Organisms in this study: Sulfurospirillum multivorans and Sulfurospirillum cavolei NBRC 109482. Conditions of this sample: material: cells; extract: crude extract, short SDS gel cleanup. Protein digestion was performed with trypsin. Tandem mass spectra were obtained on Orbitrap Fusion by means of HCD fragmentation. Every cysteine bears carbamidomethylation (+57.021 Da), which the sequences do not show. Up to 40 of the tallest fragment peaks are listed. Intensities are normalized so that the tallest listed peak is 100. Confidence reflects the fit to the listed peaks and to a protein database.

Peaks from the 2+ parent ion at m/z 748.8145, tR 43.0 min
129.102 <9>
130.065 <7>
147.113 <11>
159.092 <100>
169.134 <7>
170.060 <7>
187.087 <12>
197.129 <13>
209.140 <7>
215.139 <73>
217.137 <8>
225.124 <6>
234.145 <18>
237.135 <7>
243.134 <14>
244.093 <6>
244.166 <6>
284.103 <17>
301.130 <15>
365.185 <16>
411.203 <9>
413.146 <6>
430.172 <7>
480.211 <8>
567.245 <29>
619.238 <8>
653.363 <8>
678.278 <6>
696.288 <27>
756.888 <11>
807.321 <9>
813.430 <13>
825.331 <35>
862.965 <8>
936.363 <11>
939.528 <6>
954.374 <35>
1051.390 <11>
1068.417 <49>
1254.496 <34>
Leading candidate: EIWNEEESDMSK, almost certain
Mods: none | Calculated monoisotopic mass: 1495.6137 Da | Precursor mass error: +0.5 ppm | Protein: FeS oxidoreductase (SMUL_2100, A0AA86AM59) | Location: 691-702 | Taxon: Sulfurospirillum multivorans
Annotation: y1-H2O (129.102); y1 (147.113); immonium W (159.092); a2 (215.139); b2-H2O (225.124); y2 (234.145); b2 (243.134); NE internal (244.093); WN internal (301.130); y3 (365.185); b3-H2O (411.203); WNE internal (430.172); y4 (480.211); y5 (567.245); y10-NH3²⁺ (619.238); y6-H2O (678.278); y6 (696.288); y7-H2O (807.321); y7 (825.331); y8-H2O (936.363); y8 (954.374); y9-NH3 (1051.390); y9 (1068.417); y10 (1254.496)